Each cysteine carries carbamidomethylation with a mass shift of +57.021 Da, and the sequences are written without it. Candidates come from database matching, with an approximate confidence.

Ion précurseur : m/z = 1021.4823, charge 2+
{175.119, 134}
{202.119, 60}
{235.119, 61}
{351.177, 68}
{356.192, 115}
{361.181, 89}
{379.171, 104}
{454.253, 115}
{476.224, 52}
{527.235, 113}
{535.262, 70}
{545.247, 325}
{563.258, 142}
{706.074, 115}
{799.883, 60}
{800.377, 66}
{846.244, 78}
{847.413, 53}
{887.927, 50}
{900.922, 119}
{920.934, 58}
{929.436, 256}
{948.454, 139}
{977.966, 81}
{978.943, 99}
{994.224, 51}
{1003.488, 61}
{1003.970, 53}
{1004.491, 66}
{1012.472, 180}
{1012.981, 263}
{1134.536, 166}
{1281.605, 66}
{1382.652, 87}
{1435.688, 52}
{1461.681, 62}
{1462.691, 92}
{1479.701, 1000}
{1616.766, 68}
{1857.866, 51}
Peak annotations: y1 = 175.119, y4 = 454.253, y7 = 847.413, y8 = 948.454, y9 = 1134.536, y10 = 1281.605, y11 = 1382.652, y12 = 1479.701, y13 = 1616.766, y15^2 = 900.922, y16 = 1857.866, y16^2 = 929.436, y17^2 = 977.966, b6 = 563.258, y12-18 = 1461.681, y12-17 = 1462.691, y13-18^2 = 799.883, y13-17^2 = 800.377, y16-17^2 = 920.934, b6-18 = 545.247, a6 = 535.262, precursor-18^2 = 1012.472, int HP = 235.119, int GPSH = 379.171, int PGPSH = 476.224, precursor-18^2+i = 1012.981
Top hit: SPGPSHPTFWTYTEAAHR
Conf.: 99%
Mods: none
Bonds covered: 12 of 17
Protein: Helicase SRCAP (SRCAP, Q6ZRS2)
Observed mass: 2040.950 Da
Order not fixed by the main ion series: P4-S5, Y12-E14, A15-H17

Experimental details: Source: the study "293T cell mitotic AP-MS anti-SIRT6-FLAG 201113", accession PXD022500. The sample was obtained from Homo sapiens. Experimental condition: strain: HEK293T; material: cells; treatment: paclitaxel (mitotic arrest); time: mitosis; medium: DMEM with 10% fetal bovine serum; extract: anti-FLAG immunoprecipitation, in-gel digest. Enzyme: trypsin. Spectra from Q Exactive HF, fragmentation method HCD.